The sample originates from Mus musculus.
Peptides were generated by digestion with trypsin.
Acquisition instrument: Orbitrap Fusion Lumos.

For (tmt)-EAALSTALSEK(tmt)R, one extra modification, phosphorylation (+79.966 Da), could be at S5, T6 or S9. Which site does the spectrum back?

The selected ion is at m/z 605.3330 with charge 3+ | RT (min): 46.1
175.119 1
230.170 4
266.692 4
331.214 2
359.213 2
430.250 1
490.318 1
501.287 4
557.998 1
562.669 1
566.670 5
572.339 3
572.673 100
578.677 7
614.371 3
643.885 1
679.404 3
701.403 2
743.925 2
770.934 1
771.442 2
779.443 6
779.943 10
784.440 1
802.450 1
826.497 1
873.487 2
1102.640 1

Modification at S9 explains b6 at 802.450 and b7 at 873.487; modification at T6 does not. Putting the modification on S9 matches b5 at 701.403, b6 at 802.450 and b7 at 873.487; putting it on S5 does not. The modified site is S9, giving (tmt)-EAALSTALS(ph)EK(tmt)R.

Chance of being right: 99%
Labelled peaks:
prec-H3PO4³⁺	572.673
y2²⁺	266.692
whole tag	230.170
b3	501.287
y11-H3PO4²⁺	679.404
b4	614.371
b1	359.213
b5	701.403
y3²⁺	331.214
b7	873.487
y1	175.119
b2	430.250
b6	802.450
b6-H2O	784.440
y8-H3PO4	1102.640
y10-H3PO4²⁺	643.885